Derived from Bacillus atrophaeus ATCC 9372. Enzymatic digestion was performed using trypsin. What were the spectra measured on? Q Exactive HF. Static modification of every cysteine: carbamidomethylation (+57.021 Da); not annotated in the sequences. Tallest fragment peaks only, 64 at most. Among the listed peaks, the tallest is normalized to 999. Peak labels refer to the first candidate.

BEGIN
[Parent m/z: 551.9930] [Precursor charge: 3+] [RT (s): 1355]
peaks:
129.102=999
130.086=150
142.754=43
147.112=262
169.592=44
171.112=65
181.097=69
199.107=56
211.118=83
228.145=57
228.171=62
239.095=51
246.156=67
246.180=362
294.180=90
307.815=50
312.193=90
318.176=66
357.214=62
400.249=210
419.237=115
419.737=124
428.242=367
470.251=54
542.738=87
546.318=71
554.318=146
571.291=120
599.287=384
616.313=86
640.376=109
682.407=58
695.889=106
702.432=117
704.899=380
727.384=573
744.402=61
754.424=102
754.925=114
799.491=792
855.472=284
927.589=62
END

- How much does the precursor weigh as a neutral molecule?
  Result 1652.957 Da; calc: (m/z − 1.00728) × 3.

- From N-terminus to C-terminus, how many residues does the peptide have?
  A total of 14 residues.

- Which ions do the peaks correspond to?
  129.102  y1-H2O
130.086  y1-NH3
147.112  y1
171.112  PT-CO internal
181.097  PT-H2O internal
199.107  PT internal
211.118  b2-NH3
228.145  b2
228.171  y2-H2O
246.180  y2
294.180  PTL-H2O internal
312.193  PTL internal
357.214  y3-H2O
400.249  y7^2
419.237  b7-H2O^2
419.737  b7-H2O^2 isotope
428.242  b7^2
470.251  b4
546.318  p-NH3^3
554.318  PTLIE internal
571.291  a5
599.287  b5
640.376  b11^2
695.889  b12-H2O^2
702.432  y6
704.899  b12^2
727.384  b6
754.424  b13^2
754.925  b13^2 isotope
799.491  y7
855.472  b7
927.589  y8

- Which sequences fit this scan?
  ARQNEKKPTLIEVK
Est. probability: 99%

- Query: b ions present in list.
  b2, b4, b5, b6, b7, b11, b12 and b13.

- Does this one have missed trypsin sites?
  missed=2; after R2 and K6.

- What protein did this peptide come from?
  Transketolase (BATR1942_06975, A0ABM5LWU4), residues 232 to 245.

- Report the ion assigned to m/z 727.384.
  The signal at m/z 727.384 corresponds to b6, namely the first 6 residues (ARQNEK), charge 1+.